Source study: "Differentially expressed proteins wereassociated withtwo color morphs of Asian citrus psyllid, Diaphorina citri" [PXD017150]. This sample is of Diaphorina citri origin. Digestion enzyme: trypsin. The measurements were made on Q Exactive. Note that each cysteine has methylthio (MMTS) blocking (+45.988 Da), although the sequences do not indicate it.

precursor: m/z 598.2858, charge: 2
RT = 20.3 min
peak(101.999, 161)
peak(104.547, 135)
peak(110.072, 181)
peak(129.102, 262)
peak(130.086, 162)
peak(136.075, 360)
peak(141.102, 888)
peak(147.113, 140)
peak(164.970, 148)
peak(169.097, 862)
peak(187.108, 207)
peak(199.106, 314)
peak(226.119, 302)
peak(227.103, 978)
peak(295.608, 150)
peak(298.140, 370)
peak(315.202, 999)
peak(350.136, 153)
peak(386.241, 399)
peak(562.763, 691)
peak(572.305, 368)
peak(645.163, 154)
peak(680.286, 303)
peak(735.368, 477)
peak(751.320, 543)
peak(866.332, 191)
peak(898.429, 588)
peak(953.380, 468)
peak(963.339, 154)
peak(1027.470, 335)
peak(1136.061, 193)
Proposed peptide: APEYYADAPAK
Chance of being right: 0.99
Modified residues: none
Cleavages seen: 8 of 10
Labelled peaks:
y1	147.113
y3	315.202
y4	386.241
y6	572.305
y7	735.368
y8	898.429
y9	1027.470
y10^2+	562.763
b2	169.097
b3	298.140
y1-H2O	129.102
y1-NH3	130.086
a2	141.102
int(PE-CO)	199.106
int(PE)	227.103
int(YAD)	350.136
imm Y	136.075